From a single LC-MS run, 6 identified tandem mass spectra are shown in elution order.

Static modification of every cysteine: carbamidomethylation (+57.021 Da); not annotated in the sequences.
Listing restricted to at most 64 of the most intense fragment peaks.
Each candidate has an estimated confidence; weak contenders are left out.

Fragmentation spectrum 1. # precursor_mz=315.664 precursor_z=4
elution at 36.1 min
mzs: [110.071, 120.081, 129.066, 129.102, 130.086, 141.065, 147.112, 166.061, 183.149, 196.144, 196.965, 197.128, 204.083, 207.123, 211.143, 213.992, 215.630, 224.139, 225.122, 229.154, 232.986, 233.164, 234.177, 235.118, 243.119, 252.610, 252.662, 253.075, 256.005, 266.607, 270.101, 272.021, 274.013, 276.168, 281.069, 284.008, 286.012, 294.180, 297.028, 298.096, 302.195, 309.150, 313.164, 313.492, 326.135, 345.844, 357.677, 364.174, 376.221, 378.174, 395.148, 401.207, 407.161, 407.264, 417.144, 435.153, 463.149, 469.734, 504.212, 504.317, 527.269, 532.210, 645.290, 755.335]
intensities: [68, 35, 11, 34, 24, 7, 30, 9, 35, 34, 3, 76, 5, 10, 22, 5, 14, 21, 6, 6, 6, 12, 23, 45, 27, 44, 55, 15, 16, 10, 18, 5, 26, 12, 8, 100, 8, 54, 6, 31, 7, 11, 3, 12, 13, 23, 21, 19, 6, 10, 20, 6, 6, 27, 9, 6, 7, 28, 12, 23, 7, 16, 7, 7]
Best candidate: (-17.03)-QLPHCHPLFK [0.99]
Identified fragments:
110.071: immonium H
120.081: immonium F
129.102: y1-18
130.086: y1-17
147.112: y1
197.128: a2
225.122: b2
252.662: y4^2
276.168: y2-18
294.180: y2
313.492: y7^3
345.844: y8^3
395.148: internal PHC
401.207: y6^2
407.264: y3
435.153: internal HCH
469.734: y7^2
504.317: y4
532.210: internal PHCH

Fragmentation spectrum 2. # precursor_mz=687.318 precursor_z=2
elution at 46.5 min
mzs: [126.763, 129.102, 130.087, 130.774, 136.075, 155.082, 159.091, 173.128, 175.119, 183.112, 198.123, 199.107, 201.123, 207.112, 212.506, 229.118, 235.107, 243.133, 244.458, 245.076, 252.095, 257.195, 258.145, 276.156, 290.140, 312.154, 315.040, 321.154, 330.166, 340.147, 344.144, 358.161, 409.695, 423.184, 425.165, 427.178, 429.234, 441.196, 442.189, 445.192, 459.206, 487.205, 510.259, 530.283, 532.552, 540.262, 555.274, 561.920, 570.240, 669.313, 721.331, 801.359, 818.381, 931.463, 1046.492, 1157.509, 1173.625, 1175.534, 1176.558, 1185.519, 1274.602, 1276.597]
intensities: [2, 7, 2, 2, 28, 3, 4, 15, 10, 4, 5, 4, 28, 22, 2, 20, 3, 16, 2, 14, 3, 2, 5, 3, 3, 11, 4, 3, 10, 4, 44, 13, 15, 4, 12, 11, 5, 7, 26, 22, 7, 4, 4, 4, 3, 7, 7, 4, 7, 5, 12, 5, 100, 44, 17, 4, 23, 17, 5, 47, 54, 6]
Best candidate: (+42.01)-GVEDIPGYYYR [0.90]
Identified fragments:
136.075: immonium Y
155.082: internal PG
175.119: y1
199.107: b2
201.123: internal VE-28
229.118: internal VE
245.076: internal ED
321.154: y2-17
340.147: internal EDI-18
344.144: internal VED
358.161: internal EDI
409.695: y6^2
425.165: b4-18
721.331: y5
801.359: y6-17
818.381: y6
931.463: y7
1046.492: y8
1175.534: y9
1274.602: y10

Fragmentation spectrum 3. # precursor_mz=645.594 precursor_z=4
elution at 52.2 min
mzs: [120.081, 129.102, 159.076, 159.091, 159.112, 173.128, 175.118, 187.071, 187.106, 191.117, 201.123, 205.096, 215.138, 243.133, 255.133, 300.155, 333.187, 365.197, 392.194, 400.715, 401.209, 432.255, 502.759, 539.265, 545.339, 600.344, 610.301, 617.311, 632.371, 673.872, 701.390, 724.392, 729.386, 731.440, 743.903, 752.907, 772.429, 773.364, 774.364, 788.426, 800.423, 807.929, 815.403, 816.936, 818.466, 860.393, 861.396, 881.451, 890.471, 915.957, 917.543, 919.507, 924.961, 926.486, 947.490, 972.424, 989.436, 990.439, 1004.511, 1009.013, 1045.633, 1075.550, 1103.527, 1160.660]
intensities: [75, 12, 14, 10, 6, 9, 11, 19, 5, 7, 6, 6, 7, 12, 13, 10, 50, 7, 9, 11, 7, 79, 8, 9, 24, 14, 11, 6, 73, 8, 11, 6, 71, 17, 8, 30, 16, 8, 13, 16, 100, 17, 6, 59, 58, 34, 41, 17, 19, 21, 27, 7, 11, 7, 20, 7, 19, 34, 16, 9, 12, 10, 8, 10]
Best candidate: VRVSTGEAFGAGTWDKVSVSIVGTR [0.99]
Identified fragments:
120.081: b2-17^2
159.076: internal TG
159.091: immonium W
159.112: internal VS-28
173.128: internal SI-28
175.118: y1
187.071: internal GE
187.106: internal VS
201.123: internal SI
205.096: internal FG
333.187: y3
365.197: b7^2
400.715: b8^2
432.255: y4
502.759: b10^2
545.339: y5
600.344: b6
617.311: b13^2
632.371: y6
673.872: y12^2
701.390: a7
724.392: y13^2
729.386: b7
731.440: y7
743.903: y14-18^2
752.907: y14^2
772.429: a8
788.426: y15^2
800.423: b8
807.929: y16-18^2
816.936: y16^2
818.466: y8
881.451: b17^2
890.471: y17^2
915.957: b18-18^2
917.543: y9
924.961: b18^2
947.490: b9
1004.511: b10
1009.013: b20-18^2
1045.633: y10
1075.550: b11
1160.660: y11

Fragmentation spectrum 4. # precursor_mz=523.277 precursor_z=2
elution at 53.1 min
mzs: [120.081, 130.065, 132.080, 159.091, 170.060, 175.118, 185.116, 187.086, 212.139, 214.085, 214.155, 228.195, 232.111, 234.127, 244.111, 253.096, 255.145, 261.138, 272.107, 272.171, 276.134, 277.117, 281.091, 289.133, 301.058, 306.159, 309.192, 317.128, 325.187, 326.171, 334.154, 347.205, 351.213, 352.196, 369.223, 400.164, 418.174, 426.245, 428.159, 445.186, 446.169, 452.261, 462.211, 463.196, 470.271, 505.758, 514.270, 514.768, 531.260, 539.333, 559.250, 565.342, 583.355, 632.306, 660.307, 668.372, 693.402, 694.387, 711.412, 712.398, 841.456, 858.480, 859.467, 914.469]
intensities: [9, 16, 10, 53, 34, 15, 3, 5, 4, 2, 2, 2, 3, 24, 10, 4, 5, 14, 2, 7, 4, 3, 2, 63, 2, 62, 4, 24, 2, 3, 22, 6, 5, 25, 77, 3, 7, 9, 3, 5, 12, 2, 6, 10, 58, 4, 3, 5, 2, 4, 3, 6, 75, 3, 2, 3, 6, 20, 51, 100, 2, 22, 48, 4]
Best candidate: WFQ(+0.98)LTPPR [0.99]
Identified fragments:
120.081: immonium F
159.091: immonium W
175.118: y1
255.145: y2-17
272.171: y2
277.117: internal FQ(+0.98)
306.159: a2
334.154: b2
351.213: y3-18
352.196: y3-17
369.223: y3
445.186: b3-18
446.169: b3-17
452.261: y4-18
463.196: b3
470.271: y4
514.270: parent-18^2
514.768: parent-17^2
559.250: b4-17
565.342: y5-18
583.355: y5
660.307: b5-17
694.387: y6-18
712.398: y6
841.456: y7-18
859.467: y7

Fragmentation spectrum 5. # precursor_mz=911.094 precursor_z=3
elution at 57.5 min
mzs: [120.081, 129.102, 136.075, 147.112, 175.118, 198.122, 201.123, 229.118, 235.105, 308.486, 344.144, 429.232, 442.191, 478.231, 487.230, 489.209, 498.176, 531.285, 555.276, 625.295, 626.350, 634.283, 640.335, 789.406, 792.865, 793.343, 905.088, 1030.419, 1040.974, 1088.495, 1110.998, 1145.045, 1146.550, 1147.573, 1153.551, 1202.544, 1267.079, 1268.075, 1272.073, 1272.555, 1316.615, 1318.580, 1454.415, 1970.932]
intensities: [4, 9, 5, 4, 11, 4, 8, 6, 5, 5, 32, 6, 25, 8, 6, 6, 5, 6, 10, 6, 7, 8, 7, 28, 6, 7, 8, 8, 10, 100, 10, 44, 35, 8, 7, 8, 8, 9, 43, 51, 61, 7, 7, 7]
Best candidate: (+42.01)-GVEDIPGYYYRDDGMQIWGAVER [0.90]
Identified fragments:
136.075: immonium Y
175.118: y1
201.123: internal VE-28
229.118: internal VE
344.144: internal VED
531.285: y5
793.343: b13^2
905.088: parent-18^3
1088.495: y18^2
1145.045: y19^2
1146.550: y10
1202.544: y20^2
1267.079: y21^2
1316.615: y22^2

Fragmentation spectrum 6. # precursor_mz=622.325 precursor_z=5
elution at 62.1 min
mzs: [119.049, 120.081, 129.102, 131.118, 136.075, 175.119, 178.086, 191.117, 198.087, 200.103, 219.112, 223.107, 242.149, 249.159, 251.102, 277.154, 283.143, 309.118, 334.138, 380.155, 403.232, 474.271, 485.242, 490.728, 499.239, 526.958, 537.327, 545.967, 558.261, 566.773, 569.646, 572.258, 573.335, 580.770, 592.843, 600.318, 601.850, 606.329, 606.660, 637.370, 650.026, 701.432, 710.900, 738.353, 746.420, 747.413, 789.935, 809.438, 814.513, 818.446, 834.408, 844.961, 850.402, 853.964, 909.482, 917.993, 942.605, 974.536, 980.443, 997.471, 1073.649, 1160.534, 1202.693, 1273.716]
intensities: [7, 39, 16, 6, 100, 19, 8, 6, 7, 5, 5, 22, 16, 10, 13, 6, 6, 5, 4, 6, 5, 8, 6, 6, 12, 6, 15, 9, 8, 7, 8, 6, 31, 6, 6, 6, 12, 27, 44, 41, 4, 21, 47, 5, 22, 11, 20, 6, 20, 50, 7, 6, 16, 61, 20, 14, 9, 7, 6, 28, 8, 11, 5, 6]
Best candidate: YSTAKNANFYLQAGSAFAEMKIKGLLDR [0.99]
Identified fragments:
120.081: immonium F
136.075: immonium Y
175.119: y1
191.117: internal AF-28
200.103: internal QA
219.112: internal AF
223.107: a2
242.149: internal LQ
249.159: internal YL-28
251.102: b2
277.154: internal YL
334.138: b3-18
403.232: y3
474.271: y12^3
490.728: b9-17^2
499.239: b9^2
526.958: y14^3
537.327: y9^2
545.967: y15^3
569.646: y16^3
572.258: b10-17^2
573.335: y5
580.770: b10^2
592.843: y10-18^2
601.850: y10^2
637.370: y11^2
650.026: y18^3
701.432: y6
710.900: y12^2
746.420: y13^2
789.935: y14^2
809.438: y15-18^2
814.513: y7
818.446: y15^2
844.961: y16-18^2
850.402: b8
853.964: y16^2
909.482: y17-17^2
917.993: y17^2
942.605: y8
974.536: y18^2
980.443: b9-17
997.471: b9
1073.649: y9
1160.534: b10
1202.693: y10
1273.716: y11

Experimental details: Sampled organism(s): Homo sapiens. Proteolytic enzyme: trypsin. Frag. method: HCD.